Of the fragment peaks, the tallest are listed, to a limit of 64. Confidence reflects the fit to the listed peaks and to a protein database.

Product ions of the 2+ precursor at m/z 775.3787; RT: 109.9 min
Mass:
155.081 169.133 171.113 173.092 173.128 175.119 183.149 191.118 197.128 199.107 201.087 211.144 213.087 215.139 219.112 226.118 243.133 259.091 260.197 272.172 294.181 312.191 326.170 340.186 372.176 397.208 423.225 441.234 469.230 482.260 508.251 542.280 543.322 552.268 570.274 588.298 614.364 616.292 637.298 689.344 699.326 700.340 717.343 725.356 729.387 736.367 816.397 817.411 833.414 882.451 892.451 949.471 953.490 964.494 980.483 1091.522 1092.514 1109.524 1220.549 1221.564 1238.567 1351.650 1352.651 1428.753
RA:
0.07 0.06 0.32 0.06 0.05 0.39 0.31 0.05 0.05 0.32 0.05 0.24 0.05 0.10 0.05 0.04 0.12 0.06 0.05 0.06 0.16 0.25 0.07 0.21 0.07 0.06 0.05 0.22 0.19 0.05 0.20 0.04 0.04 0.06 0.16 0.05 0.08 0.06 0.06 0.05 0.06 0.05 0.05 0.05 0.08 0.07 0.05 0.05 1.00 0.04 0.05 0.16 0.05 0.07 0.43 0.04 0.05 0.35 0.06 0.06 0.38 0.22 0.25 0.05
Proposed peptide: TPLEEFPVEAFDR
Est. probability: 99%
PTMs: none; Matched intensity: 83%; Backbone bonds with an ion: 9 of 12; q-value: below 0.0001; Source protein: Gluconate 5-dehydrogenase (idnO, Q5LQS1); Location: 99-111; Residues whose order the peaks leave open: T1-P2, A10-D12
Assignments: 175.12 (y1), 508.25 (y4), 637.30 (y5), 736.37 (y6), 833.41 (y7), 980.48 (y8), 1109.52 (y9), 1238.57 (y10), 1351.65 (y11), 199.11 (b2), 312.19 (b3), 441.23 (b4), 570.27 (b5), 717.34 (b6), 1091.52 (y9-H2O), 1220.55 (y10-H2O), 294.18 (b3-H2O), 423.23 (b4-H2O), 552.27 (b5-H2O), 171.11 (a2), 542.28 (a5), 169.13 (internal PV-CO), 173.09 (internal EA-CO), 183.15 (internal PL-CO), 191.12 (internal AF-CO), 197.13 (internal PV), 201.09 (internal EA), 211.14 (internal PL), 215.14 (internal LE-CO), 219.11 (internal AF), 243.13 (internal LE), 259.09 (internal EE), 326.17 (internal PVE), 340.19 (internal PLE), 372.18 (internal LEE), 397.21 (internal PVEA), 469.23 (internal PLEE), 616.29 (internal PLEEF), 1352.65 (y11 isotope)

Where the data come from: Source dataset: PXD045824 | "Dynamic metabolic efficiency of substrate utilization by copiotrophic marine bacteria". Species in the dataset: Alteromonas macleodii and Ruegeria pomeroyi DSS-3. Cleavage enzyme: trypsin. Instrument = Orbitrap Fusion.